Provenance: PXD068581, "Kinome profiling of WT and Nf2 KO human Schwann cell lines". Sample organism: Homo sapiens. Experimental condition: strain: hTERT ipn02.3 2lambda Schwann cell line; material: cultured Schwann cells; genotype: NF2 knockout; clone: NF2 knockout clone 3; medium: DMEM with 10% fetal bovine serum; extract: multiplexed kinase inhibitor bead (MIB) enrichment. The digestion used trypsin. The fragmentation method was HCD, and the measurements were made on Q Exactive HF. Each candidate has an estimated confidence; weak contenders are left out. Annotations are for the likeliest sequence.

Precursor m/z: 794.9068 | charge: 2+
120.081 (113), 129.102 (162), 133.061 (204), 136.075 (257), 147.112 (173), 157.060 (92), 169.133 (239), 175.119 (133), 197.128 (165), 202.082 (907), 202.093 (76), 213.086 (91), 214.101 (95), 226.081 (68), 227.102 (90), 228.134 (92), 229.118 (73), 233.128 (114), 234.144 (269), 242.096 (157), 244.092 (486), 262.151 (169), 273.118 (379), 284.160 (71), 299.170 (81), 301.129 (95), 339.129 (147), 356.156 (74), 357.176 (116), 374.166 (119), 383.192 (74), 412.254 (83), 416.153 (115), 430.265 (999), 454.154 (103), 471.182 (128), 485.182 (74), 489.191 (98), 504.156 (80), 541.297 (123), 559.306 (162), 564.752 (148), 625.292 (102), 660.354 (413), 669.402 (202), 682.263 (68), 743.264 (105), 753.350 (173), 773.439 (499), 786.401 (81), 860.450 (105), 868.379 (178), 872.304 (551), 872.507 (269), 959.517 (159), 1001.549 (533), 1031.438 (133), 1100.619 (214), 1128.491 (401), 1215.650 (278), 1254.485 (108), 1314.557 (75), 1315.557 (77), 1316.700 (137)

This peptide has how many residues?
15 residues.

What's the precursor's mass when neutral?
It comes to 1587.799 Da, via (m/z − 1.00728) × 2.

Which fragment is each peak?
129.102: y1-H2O
147.112: y1
169.133: internal PV-CO
197.128: internal PV
202.082: b2
227.102: internal EP
229.118: internal VE
234.144: y2
273.118: b3
284.160: internal PVS
356.156: b4-H2O
374.166: b4
412.254: y4-H2O
430.265: y4
471.182: b5-H2O
489.191: b5
541.297: y5-H2O
559.306: y5
660.354: y6
773.439: y7
872.507: y8
1001.549: y9
1100.619: y10
1215.650: y11
1316.700: y12

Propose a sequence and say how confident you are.
- SNATDVEVLTEPVSK (confident)

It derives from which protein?
Thymidine kinase 2, mitochondrial (TK2, O00142), residues 71 to 85.

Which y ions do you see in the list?
y1, y2, y4, y5, y6, y7, y8, y9, y10, y11 and y12.